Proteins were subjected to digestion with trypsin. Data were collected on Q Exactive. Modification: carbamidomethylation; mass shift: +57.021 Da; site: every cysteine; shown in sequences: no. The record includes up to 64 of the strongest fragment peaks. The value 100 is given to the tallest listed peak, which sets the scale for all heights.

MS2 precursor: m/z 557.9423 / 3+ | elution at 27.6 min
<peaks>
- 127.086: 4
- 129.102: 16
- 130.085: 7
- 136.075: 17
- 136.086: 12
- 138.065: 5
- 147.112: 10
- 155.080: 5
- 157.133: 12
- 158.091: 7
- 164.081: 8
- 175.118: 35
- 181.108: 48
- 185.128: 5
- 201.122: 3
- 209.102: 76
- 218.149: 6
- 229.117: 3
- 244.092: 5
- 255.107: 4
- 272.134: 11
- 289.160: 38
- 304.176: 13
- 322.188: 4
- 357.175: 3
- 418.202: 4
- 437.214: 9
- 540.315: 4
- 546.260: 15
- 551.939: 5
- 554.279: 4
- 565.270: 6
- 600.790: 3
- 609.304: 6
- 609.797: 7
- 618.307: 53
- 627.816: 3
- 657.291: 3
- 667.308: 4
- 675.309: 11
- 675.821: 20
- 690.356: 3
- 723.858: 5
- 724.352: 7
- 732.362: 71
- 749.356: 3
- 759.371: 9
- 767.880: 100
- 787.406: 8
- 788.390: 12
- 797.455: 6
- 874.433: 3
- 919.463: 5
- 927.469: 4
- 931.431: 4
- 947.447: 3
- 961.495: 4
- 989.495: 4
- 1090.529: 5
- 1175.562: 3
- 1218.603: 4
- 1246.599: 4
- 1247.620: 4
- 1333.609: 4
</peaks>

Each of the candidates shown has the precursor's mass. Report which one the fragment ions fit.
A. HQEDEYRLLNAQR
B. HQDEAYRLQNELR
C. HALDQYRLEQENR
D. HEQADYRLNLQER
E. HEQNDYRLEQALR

Option C. Looking at matched b and y ions, we get 3 for A, 3 for B, 17 for C, 3 for D and 5 for E.

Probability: 99%
Identified fragments: imm. Y = 136.075; int. AL-CO = 157.133; y1-NH3 = 158.091; y1 = 175.118; a2 = 181.108; int. AL = 185.128; int. LD-CO = 201.122; b2 = 209.102; int. LD = 229.117; int. DQ = 244.092; y2-NH3 = 272.134; y2 = 289.160; b3-H2O = 304.176; b3 = 322.188; int. LDQ = 357.175; y3 = 418.202; b4 = 437.214; y4 = 546.260; precursor-H2O³⁺ = 551.939; y8²⁺ = 554.279; b5 = 565.270; y9-H2O²⁺ = 609.304; y9-NH3²⁺ = 609.797; y9²⁺ = 618.307; b10²⁺ = 627.816; y5-H2O = 657.291; y10-NH3²⁺ = 667.308; y5 = 675.309; y10²⁺ = 675.821; y11²⁺ = 732.362; b12²⁺ = 749.356; y12-NH3²⁺ = 759.371; y12²⁺ = 767.880; y6 = 788.390; y7-NH3 = 927.469; y8-NH3 = 1090.529; y10-NH3 = 1333.609